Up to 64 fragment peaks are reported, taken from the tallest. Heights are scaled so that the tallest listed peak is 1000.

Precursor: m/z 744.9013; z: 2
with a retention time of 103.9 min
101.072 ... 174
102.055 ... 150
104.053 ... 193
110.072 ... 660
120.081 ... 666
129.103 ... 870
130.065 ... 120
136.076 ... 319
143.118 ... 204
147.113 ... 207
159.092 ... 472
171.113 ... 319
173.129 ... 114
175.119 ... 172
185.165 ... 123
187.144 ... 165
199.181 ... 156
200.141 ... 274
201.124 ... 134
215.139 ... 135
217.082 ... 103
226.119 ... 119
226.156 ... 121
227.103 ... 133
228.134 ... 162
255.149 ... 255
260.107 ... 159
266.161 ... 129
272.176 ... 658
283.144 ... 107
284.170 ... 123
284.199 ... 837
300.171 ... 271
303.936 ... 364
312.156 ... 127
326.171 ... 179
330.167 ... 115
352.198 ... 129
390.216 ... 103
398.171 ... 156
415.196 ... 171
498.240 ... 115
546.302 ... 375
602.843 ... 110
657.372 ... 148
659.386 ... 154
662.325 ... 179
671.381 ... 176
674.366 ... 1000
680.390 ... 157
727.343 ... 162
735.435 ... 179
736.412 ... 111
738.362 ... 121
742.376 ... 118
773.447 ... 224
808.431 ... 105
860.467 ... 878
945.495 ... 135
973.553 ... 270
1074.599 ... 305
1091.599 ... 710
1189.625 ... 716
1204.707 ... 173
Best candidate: WLDTLSVPLSMAR (confidence 99%)
Monoisotopic mass: 1487.7806 Da; Cleavages seen: 6 of 12; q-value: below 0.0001; Taxon: Mus musculus; Measured neutral mass: 1487.788 Da; Residues the ladder does not order: W1-L2, S6-V7, P8-A12
Identified fragments: 175.119 [y1], 674.366 [y6], 860.467 [y8], 973.553 [y9], 1074.599 [y10], 1189.625 [y11], 300.171 [b2], 415.196 [b3], 498.240 [b4-H2O], 272.176 [a2], 312.156 [internal LDT-H2O], 330.167 [internal LDT], 104.053 [Imm-M], 159.092 [Imm-W]

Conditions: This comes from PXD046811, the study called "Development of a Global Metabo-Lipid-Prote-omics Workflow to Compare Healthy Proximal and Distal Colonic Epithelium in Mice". The material is from Mus musculus. Recorded for this sample: genotype: wild type; health: healthy. The protease used was trypsin. The fragmentation method was HCD, and the measurements were made on Q Exactive HF-X.